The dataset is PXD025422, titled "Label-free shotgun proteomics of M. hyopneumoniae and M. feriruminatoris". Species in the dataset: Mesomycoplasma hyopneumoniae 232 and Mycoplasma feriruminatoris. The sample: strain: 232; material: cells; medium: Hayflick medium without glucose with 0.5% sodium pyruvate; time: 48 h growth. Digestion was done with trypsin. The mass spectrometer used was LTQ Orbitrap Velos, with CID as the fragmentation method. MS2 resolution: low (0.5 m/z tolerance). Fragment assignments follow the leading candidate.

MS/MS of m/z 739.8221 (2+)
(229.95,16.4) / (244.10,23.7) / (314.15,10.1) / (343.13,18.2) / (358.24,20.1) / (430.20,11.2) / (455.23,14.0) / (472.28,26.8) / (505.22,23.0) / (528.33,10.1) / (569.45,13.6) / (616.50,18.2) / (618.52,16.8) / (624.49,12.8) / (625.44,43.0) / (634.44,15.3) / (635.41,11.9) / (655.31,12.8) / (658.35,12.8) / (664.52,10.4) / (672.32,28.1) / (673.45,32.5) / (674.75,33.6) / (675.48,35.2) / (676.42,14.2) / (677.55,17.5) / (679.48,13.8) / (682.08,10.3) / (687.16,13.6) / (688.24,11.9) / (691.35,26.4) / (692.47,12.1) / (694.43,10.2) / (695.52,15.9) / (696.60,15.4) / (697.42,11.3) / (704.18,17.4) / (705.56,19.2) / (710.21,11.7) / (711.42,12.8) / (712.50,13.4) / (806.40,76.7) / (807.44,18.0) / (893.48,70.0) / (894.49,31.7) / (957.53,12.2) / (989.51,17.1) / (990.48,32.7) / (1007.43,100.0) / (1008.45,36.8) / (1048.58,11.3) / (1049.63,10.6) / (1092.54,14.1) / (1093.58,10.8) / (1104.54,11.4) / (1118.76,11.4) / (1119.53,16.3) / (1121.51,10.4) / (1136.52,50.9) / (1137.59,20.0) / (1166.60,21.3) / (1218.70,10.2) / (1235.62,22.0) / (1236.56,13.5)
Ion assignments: y2 +PK (244.10); y3 +N (358.24); y4 +F (505.22); y5 +E (634.44); y6 +G (691.35); y7 +N(+0.98) (806.40); y8 +S (893.48); y9 +N (1007.43); y10 +E (1136.52); y11(2+) +L (625.44); b2 +DN (229.95); b3 +L (343.13); b4 +E (472.28); b6 +NS (673.45); b10 (1121.51); b11 +N (1235.62); y10-NH3 (1119.53); b4-NH3 (455.23); b6-H2O (655.31); b10-NH3 (1104.54); y6 13C (692.47); y7 13C (807.44); y8 13C (894.49); y9 13C (1008.45); y10 13C (1137.59); b11 13C (1236.56)
Best hit: DNLENSN(+0.98)GEFNPK
Confidence: 0.95
PTMs: deamidation on N7
Calculated mass: 1477.6321 Da
Share of listed intensity explained: 57%
Backbone bonds with an ion: 10 of 12
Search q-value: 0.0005
Taxon: Mesomycoplasma hyopneumoniae
Measured neutral mass: 1477.630 Da
Residues whose order the peaks leave open: D1-N2, P12-K13